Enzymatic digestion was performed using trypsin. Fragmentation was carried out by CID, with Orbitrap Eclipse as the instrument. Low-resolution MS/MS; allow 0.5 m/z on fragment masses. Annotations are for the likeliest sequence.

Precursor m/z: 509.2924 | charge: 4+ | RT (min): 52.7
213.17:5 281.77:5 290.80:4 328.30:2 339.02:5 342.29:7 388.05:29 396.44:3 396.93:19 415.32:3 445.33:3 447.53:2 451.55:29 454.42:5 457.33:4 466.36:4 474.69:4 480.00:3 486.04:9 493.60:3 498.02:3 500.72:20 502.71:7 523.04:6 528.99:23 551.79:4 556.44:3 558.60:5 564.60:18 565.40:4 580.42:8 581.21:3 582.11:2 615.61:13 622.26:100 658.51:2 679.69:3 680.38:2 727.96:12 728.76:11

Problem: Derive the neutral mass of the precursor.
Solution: 2033.140 Da, calculated as (m/z − 1.00728) × 4.

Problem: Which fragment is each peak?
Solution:
451.55: y1
580.42: y2
396.93: y4 2+
558.60: b2
500.72: b6 2+
564.60: b7 2+
622.26: b8 2+
727.96: b10 2+
658.51: a3

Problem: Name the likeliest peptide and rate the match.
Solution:
1. [+304.2071]-RPQVTLQDPDEK[+304.2071]: 0.95

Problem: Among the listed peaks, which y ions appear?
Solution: y1, y2 and y4.

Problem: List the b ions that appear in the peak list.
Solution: b2, b6, b7, b8 and b10.

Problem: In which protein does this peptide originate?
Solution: NADH-cytochrome b5 reductase 1 (Cyb5r1, Q9DB73), residues 35 to 46.